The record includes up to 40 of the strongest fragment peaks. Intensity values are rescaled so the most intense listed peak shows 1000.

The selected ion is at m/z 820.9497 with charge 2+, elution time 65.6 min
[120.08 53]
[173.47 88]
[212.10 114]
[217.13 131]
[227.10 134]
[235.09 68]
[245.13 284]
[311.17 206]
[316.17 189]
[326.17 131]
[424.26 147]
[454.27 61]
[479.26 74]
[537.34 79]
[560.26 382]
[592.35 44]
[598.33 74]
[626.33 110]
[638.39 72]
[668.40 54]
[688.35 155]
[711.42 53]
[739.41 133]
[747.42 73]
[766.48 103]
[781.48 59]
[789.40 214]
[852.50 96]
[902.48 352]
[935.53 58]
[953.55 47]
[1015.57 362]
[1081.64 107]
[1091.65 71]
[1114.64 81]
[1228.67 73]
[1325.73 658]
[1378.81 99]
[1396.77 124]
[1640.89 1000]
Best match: FPAPNVILTKPEVSE (0.99)
Calculated mass: 1639.8821 Da
Precursor error: +1.7 ppm
Bond coverage: 11 of 14
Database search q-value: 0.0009
Protein's organism: Homo sapiens
Order not shown by the fragments: F1-P2, P11-V13
Peak assignments:
imm(F)	120.08
int(PN)	212.10
a2+	217.13
int(PE)	227.10
y2+	235.09
b2+	245.13
int(PNV)	311.17
b3+	316.17
int(PEV)	326.17
int(PNVI)	424.26
int(KPEV)	454.27
int(PAPNV)	479.26
int(PNVIL)	537.34
y5+	560.26
int(PAPNVI)	592.35
a6+	598.33
b6+	626.33
int(PNVILT)	638.39
y6+	688.35
a7+	711.42
b7+	739.41
b14++	747.42
y7+	789.40
b8+	852.50
y8+	902.48
b9-H2O+	935.53
b9+	953.55
y9+	1015.57
b10+	1081.64
y10+	1114.64
y11+	1228.67
y12+	1325.73
y13+	1396.77
precursor+	1640.89

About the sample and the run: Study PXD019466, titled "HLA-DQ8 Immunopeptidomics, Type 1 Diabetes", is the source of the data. Organism of origin: Homo sapiens. Recorded for this sample: material: B lymphoblastoid cells (EBV-transformed), HLA-DQ8 immunopurified peptides; extract: anti-HLA-DQ immunoaffinity, acid elution. The samples were not digested with a protease. The spectra were recorded on Orbitrap Fusion.